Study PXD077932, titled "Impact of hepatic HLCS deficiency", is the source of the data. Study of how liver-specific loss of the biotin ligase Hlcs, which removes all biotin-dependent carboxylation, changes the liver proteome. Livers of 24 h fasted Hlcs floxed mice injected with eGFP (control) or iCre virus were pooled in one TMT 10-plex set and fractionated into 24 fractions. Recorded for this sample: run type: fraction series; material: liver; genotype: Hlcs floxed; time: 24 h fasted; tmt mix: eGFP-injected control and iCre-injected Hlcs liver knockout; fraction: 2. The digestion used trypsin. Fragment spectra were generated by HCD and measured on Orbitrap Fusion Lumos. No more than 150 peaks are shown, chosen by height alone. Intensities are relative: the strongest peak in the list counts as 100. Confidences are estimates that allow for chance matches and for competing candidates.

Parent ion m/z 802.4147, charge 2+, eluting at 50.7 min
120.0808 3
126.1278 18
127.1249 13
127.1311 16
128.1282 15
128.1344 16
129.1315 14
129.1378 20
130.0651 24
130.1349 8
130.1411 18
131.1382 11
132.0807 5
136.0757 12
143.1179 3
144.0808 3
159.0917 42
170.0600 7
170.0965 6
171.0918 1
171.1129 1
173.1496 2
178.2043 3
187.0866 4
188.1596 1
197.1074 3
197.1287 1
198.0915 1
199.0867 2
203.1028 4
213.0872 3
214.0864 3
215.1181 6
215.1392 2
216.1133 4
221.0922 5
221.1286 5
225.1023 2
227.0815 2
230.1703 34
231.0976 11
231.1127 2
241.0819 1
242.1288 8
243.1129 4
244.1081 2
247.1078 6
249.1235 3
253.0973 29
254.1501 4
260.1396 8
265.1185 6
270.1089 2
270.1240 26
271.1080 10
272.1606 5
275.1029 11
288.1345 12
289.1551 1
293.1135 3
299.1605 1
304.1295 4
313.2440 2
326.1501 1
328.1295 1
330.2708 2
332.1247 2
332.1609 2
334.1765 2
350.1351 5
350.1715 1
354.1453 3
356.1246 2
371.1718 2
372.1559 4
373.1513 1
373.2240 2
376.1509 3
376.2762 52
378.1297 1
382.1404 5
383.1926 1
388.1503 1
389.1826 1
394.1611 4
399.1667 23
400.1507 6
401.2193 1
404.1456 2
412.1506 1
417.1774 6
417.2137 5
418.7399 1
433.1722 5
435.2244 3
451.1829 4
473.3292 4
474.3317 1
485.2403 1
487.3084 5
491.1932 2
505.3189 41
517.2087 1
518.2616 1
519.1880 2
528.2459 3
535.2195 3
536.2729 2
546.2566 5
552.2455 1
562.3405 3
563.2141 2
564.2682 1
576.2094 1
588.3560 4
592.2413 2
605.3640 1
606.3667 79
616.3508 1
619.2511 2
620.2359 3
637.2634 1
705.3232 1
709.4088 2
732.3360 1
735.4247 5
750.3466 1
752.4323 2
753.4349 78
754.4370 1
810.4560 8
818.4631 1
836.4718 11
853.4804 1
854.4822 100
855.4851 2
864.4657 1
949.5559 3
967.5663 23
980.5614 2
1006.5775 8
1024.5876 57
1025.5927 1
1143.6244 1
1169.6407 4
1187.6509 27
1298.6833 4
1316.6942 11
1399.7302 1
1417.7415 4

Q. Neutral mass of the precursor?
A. 1602.815 Da, from (m/z − 1.00728) × 2.

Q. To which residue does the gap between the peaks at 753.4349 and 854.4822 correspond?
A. They sit 101.0473 apart, and that matches threonine (T) (residue mass 101.0477).

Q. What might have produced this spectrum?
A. {"WTEYGLTFTEK(tmt)": "99%"}

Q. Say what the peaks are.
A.
ion	m/z
imm. F	120.08
tag reporter	126.13
tag reporter	127.12
tag reporter	127.13
tag reporter	128.13
tag reporter	128.13
tag reporter	129.13
tag reporter	129.14
tag reporter	130.13
tag reporter	130.14
tag reporter	131.14
imm. Y	136.08
int. GL-CO	143.12
imm. W	159.09
int. GL	171.11
int. LT-H2O	197.13
int. TE-CO	203.10
int. TE-H2O	213.09
int. LT	215.14
int. YG	221.09
int. TF-CO	221.13
intact tag	230.17
int. TE	231.10
int. TF-H2O	231.11
int. TF	249.12
int. GLT-H2O	254.15
a2	260.14
int. EY-CO	265.12
b2-H2O	270.12
int. GLT	272.16
int. EY-H2O	275.10
b2	288.13
int. EY	293.11
int. EYG-H2O	332.12
int. TFT-H2O	332.16
int. YGL	334.18
int. EYG	350.14
int. TFT	350.17
int. TEY-H2O	376.15
y1	376.28
a3	389.18
int. TEY	394.16
b3-H2O	399.17
b3	417.18
y5-H2O++	418.74
int. YGLT	435.22
int. TEYG	451.18
y2-H2O	487.31
y2	505.32
y3-H2O	588.36
y3	606.37
b5-H2O	619.25
b5	637.26
b6-H2O	732.34
y4-H2O	735.42
b6	750.35
y4	753.43
y4 isotope	754.44
y5-H2O	836.47
y5	854.48
y5 isotope	855.49
y6-H2O	949.56
y6	967.57
y7-H2O	1006.58
y7	1024.59
y7 isotope	1025.59
y8-H2O	1169.64
y8	1187.65
y9-H2O	1298.68
y9	1316.69
y10-H2O	1399.73
y10	1417.74

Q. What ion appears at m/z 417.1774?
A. m/z 417.1774 is b3: the first 3 residues (WTE), charge 1+.